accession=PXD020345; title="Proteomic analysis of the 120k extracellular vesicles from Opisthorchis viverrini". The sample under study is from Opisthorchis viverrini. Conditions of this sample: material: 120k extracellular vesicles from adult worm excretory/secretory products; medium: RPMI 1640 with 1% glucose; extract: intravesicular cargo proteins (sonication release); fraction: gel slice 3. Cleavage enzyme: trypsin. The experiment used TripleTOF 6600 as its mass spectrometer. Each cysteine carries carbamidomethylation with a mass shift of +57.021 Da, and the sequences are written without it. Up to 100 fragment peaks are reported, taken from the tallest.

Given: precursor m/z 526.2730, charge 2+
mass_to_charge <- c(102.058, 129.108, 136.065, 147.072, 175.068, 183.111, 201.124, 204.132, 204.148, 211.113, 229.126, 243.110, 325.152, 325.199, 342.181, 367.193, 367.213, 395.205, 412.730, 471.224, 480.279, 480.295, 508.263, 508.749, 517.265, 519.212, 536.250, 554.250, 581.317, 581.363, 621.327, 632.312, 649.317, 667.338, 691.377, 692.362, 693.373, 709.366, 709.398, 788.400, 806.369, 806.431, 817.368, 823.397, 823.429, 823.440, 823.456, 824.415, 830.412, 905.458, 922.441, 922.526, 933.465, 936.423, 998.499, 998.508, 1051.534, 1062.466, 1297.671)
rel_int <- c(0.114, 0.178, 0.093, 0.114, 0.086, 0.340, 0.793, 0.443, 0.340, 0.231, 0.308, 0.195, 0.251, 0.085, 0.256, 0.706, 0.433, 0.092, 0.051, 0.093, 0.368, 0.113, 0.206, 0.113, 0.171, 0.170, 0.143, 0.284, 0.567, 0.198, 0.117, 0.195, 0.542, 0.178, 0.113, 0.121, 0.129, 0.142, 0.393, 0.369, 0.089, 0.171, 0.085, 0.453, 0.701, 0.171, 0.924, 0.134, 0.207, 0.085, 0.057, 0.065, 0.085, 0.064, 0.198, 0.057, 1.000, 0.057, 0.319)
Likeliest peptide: EVNQTIYGK
Chance of being right: 99%
Modified residues: none
Calculated monoisotopic mass: 1050.5346 Da
Precursor error: -3.0 ppm
Bond coverage: 8 of 8
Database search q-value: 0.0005
Neutral mass: 1050.531 Da
Order not fixed by the main ion series: none
Peak identities:
ion	m/z
y2	204.132
y3	367.193
y4	480.279
y5	581.317
y6	709.398
y7	823.429
y8	922.526
b2	229.126
b4	471.224
b8	905.458
y6-H2O	691.377
y6-NH3	692.362
y7-NH3	806.431
b2-H2O	211.113
b3-H2O	325.152
b5-H2O	554.250
b6-H2O	667.338
b7-H2O	830.412
a1	102.058
a2	201.124
p-H2O^2+	517.265
p	1051.534
int NQ	243.110
int VNQ	342.181